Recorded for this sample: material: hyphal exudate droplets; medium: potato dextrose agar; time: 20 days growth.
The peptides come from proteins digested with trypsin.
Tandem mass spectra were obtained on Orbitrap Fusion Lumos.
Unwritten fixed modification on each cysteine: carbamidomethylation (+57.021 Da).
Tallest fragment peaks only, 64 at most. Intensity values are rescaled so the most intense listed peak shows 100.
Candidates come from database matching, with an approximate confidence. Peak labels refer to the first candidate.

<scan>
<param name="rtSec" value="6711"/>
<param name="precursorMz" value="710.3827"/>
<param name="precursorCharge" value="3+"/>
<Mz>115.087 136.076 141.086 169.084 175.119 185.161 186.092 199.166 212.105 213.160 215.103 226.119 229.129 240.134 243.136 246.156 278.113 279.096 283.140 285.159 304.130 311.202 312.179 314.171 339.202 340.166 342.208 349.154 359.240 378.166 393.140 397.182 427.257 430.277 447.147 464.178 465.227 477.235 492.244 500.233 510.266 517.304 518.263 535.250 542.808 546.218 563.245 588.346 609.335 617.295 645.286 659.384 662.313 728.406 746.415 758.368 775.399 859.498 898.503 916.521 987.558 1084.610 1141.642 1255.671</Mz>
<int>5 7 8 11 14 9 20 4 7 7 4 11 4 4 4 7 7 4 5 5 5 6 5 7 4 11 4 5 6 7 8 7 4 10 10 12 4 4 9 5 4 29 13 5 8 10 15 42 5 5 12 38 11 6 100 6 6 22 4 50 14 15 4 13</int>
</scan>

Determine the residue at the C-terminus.
Arginine, i.e. R.

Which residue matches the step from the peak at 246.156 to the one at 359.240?
For a gap of 113.084, the match is leucine or isoleucine (L/I), with residue mass 113.084.

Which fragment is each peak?
136.076: Y immonium
175.119: y1
213.160: internal VI
215.103: internal DV
226.119: internal GPA
229.129: y2-NH3
246.156: y2
278.113: internal NY
279.096: internal YD
283.140: internal GGPA
314.171: internal DVV
339.202: internal PAGL
349.154: b3
359.240: y3
378.166: internal YDV
393.140: internal NYD
427.257: internal DVVI
430.277: y4
447.147: b4-NH3
464.178: b4
477.235: internal YDVV
517.304: y5
535.250: a5
542.808: y12 2+
546.218: b5-NH3
563.245: b5
588.346: y6
645.286: b6-NH3
659.384: y7
662.313: b6
728.406: y8-H2O
746.415: y8
758.368: b7-NH3
775.399: b7
859.498: y9
898.503: y10-H2O
916.521: y10
987.558: y11
1084.610: y12
1141.642: y13
1255.671: y15

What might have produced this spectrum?
ANYDVVIVGGGPAGLSAASALAR [secure, 99%]